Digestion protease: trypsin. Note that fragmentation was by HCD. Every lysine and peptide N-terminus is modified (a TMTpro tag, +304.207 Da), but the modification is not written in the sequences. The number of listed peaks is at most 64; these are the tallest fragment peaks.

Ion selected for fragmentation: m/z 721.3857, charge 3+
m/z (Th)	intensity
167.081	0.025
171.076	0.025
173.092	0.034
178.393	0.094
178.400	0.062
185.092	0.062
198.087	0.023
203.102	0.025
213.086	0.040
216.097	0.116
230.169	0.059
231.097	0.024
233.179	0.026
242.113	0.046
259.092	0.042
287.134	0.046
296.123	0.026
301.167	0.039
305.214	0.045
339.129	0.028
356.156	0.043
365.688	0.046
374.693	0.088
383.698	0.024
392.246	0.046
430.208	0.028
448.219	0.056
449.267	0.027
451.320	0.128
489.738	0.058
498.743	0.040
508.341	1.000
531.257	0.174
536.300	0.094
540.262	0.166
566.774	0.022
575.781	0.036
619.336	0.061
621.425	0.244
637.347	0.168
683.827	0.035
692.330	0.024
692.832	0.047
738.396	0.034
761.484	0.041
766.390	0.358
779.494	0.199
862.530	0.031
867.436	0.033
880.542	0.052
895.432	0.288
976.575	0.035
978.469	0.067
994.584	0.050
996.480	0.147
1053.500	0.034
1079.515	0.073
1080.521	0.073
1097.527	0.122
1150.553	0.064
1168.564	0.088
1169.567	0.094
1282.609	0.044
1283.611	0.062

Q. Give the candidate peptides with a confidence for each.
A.
1. SGSTEETTANTGTIGK (confident, 99%)

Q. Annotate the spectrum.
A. 451.320 is y_1, 508.341 is y_2, 621.425 is y_3, 779.494 is y_5, 880.542 is y_6, 994.584 is y_7, 392.246 is b_1, 449.267 is b_2, 536.300 is b_3, 637.347 is b_4, 766.390 is b_5, 895.432 is b_6, 996.480 is b_7, 1097.527 is b_8, 1168.564 is b_9, 1282.609 is b_10, 761.484 is y_5-H2O, 862.530 is y_6-H2O, 976.575 is y_7-H2O, 619.336 is b_4-H2O, 978.469 is b_7-H2O, 1079.515 is b_8-H2O, 1150.553 is b_9-H2O, 738.396 is a_5, 867.436 is a_6, 173.092 is int TA, 185.092 is int TT-H2O, 198.087 is int NT-H2O, 203.102 is int TT, 213.086 is int TE-H2O, 216.097 is int NT, 231.097 is int TE, 259.092 is int EE, 287.134 is int TAN, 305.214 is tag ion, 1080.521 is b_8-H2O iso1, 1169.567 is b_9 iso1, 1283.611 is b_10 iso1

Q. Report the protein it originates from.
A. Transcription initiation factor TFIID subunit 14 (TAF14, P35189), residues 134 to 149.

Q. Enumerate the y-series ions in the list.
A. y1, y2, y3, y5, y6 and y7.

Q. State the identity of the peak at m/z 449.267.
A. m/z 449.267 is b_2: the first 2 residues (SG), charge 1+.

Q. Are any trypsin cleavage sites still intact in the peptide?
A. Missed cleavages: none.